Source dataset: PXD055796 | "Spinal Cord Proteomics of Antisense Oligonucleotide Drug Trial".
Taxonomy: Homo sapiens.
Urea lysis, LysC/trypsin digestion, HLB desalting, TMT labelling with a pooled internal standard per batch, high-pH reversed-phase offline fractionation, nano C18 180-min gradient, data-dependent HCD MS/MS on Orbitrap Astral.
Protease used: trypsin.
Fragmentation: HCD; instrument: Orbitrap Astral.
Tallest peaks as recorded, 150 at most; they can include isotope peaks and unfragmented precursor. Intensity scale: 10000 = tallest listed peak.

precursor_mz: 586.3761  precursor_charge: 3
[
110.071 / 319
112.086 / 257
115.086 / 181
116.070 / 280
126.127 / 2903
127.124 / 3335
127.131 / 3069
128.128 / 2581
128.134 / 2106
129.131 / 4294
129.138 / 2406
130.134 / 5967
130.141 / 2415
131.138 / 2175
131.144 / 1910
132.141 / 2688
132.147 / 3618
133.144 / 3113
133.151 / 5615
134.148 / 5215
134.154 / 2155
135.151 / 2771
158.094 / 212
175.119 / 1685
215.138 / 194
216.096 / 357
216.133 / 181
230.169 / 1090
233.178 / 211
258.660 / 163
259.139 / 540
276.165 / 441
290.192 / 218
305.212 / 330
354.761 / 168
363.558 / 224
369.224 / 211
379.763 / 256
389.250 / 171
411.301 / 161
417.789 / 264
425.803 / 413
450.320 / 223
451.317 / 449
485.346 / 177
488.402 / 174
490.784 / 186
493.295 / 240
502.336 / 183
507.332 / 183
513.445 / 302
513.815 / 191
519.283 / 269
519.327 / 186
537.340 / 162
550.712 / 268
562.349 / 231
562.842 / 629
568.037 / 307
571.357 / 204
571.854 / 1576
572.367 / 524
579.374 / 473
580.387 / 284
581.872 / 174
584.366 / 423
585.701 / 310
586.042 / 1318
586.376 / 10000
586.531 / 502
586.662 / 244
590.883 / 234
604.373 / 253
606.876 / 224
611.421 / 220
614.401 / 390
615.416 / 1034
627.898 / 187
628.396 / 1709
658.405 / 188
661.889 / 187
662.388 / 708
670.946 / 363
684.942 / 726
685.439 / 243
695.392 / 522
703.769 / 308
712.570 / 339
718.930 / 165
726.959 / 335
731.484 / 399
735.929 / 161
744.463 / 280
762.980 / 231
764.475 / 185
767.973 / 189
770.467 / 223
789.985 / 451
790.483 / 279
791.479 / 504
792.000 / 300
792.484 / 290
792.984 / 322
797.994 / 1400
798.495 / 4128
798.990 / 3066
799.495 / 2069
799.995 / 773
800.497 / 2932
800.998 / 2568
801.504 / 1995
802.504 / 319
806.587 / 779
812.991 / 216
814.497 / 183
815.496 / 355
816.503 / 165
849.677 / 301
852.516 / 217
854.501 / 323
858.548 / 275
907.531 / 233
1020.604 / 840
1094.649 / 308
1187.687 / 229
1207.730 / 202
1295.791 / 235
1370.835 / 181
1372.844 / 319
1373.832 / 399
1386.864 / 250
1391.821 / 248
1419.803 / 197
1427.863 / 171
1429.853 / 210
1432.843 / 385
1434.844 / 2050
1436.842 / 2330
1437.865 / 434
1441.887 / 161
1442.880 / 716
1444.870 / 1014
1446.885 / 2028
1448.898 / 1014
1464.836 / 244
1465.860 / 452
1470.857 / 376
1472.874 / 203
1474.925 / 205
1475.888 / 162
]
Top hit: [+304.2071]-K[+304.2071]LYELIITR
Match confidence: high
Modifications: a TMTpro tag on the N-terminus and a TMTpro tag on K1
Explained intensity: 59%
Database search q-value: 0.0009
Source protein: Calpain-1 catalytic subunit (CAPN1, P07384)
Location: 654-662
Protein's organism: Homo sapiens
Neutral mass: 1756.106 Da
Order not fixed by the main ion series: none
Peak annotations: imm. R-NH3 = 112.086, reporter ion = 126.127, reporter ion = 127.124, reporter ion = 127.131, reporter ion = 128.128, reporter ion = 128.134, reporter ion = 129.131, reporter ion = 129.138, reporter ion = 130.134, reporter ion = 130.141, reporter ion = 131.138, reporter ion = 131.144, reporter ion = 132.141, reporter ion = 132.147, reporter ion = 133.144, reporter ion = 133.151, reporter ion = 134.148, reporter ion = 134.154, reporter ion = 135.151, y1-NH3+ = 158.094, y1+ = 175.119, y2-NH3+ = 259.139, y2+ = 276.165, intact tag = 305.212, y3+ = 389.250, b2++ = 425.803, y4+ = 502.336, b3++ = 507.332, int(LYEL) = 519.283, b4-H2O++ = 562.842, b4++ = 571.854, parent+++ = 586.376, y5+ = 615.416, b5++ = 628.396, b6++ = 684.942, b6++ 13C = 685.439, y6+ = 744.463, b8++ = 792.000, y7+ = 907.531, y8+ = 1020.604